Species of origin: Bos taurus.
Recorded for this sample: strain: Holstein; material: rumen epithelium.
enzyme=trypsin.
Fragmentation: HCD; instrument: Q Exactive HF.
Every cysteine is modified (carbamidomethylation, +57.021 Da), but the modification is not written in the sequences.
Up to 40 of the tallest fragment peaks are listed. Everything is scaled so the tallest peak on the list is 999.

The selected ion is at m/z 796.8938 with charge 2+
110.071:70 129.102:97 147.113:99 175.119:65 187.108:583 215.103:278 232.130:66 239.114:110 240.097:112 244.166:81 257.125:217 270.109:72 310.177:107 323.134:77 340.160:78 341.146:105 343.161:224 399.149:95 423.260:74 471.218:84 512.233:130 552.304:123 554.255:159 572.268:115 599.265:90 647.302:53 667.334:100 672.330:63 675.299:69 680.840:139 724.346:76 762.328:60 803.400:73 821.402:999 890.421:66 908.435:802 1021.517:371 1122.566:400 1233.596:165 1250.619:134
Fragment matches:
  821.40 y7
  908.44 y8
  187.11 a2
  1122.57 y10
  1021.52 y9
  215.10 b2
  343.16 b3
  257.13 QQ internal
  1233.60 y11-NH3
  554.26 b5-H2O
  680.84 y12-H2O 2+
  1250.62 y11
  512.23 PGDEL internal
  552.30 y4
  572.27 b5
  310.18 y2
  667.33 y5
  147.11 y1
  129.10 y1-H2O
  399.15 PGDE internal
  471.22 b4
  724.35 y6
  423.26 y3
  803.40 y7-H2O
  270.11 PGD internal
  675.30 PGDELY internal
  890.42 y8-H2O
Peptide candidates:
1) DVQQTLSPGDELYK [99%]
Modifications: none
Formula: C69H109N17O26
Calculated monoisotopic mass: 1591.7730 Da
Error: +0.1 ppm
Cleavages seen: 12 of 13
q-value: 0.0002
Taxon: Bos taurus